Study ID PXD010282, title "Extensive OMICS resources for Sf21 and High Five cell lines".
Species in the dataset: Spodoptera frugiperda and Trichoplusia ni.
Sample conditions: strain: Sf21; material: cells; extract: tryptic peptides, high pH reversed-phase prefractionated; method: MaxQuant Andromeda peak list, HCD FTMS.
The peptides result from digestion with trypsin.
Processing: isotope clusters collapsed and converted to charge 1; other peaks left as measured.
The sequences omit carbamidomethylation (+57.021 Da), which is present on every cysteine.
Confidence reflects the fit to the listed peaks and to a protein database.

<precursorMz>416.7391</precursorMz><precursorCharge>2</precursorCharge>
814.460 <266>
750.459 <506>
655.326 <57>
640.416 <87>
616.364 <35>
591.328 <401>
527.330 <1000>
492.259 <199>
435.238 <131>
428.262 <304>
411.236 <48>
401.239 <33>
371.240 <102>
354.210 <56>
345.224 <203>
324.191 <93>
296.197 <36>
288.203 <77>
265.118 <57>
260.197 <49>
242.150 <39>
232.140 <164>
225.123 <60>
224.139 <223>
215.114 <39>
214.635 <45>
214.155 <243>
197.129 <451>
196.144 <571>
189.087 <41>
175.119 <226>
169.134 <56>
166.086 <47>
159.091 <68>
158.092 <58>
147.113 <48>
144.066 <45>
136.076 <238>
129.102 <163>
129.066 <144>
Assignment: QLVM(ox)IGR [near certain, 99%]
Modifications: oxidation on M4
Share of listed intensity explained: 50%
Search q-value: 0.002
Residues whose order the peaks leave open: Q1-L2
Interpreted peaks: 175.119 -> y1 | 232.140 -> y2 | 345.224 -> y3 | 492.259 -> y4 | 591.328 -> y5 | 242.150 -> b2 | 158.092 -> y1-NH3 | 215.114 -> y2-NH3 | 428.262 -> y4-CH4SO | 527.330 -> y5-CH4SO | 640.416 -> y6-CH4SO | 224.139 -> b2-H2O | 225.123 -> b2-NH3 | 324.191 -> b3-NH3 | 214.155 -> a2